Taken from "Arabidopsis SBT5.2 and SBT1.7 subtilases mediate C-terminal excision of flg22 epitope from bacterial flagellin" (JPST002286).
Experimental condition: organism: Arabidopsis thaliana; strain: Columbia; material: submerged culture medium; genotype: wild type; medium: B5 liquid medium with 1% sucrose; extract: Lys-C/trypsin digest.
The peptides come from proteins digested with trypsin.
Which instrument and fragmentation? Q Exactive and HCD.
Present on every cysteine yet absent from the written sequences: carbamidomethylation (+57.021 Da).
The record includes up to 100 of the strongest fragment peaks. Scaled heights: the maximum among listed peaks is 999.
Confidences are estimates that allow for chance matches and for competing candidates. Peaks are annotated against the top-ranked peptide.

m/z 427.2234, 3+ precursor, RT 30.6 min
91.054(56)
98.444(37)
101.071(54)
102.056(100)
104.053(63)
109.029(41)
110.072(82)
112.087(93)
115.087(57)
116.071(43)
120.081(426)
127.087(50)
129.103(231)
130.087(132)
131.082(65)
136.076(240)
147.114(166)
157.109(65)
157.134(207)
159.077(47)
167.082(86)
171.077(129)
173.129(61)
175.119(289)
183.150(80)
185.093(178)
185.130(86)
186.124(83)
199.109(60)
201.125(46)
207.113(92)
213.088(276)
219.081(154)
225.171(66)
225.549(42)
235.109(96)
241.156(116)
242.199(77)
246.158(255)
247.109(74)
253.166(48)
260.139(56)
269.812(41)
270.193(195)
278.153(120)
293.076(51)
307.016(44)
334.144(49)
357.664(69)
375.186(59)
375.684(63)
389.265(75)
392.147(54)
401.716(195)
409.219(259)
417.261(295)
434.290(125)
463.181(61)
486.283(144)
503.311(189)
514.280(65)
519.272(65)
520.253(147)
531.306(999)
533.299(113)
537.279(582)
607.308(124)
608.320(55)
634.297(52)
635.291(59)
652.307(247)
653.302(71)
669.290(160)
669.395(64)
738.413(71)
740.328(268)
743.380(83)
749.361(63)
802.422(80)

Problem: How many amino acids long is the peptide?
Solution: 10 residues long.

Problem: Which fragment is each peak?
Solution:
mz,ion
175.119,y1
246.158,y2
409.219,y3
537.279,y4
652.307,y5
749.361,y6
375.186,y6++
270.193,b2
417.261,b3
531.306,b4
743.380,b6
157.109,y1-H2O
519.272,y4-H2O
520.253,y4-NH3
634.297,y5-H2O
253.166,b2-NH3
127.087,b2-NH3++
514.280,b4-NH3
242.199,a2
389.265,a3
503.311,a4
185.093,int PD-CO
207.113,int YA-CO
213.088,int PD
235.109,int YA
101.071,immonium Q
112.087,immonium R-NH3
120.081,immonium F
136.076,immonium Y

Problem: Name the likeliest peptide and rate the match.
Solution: RLFNPDQYAR
Confidence: 99%

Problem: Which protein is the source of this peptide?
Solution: GDSL esterase/lipase At4g30140 (At4g30140, Q9SZW7, Arabidopsis thaliana), residues 180 to 189; number of other genes with the same peptide: 2.

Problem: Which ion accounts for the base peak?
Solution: m/z: 531.306 | Ion: b4 | Description: the first 4 residues (RLFN), charge 1+

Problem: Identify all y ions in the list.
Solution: y1, y2, y3, y4, y5 and y6.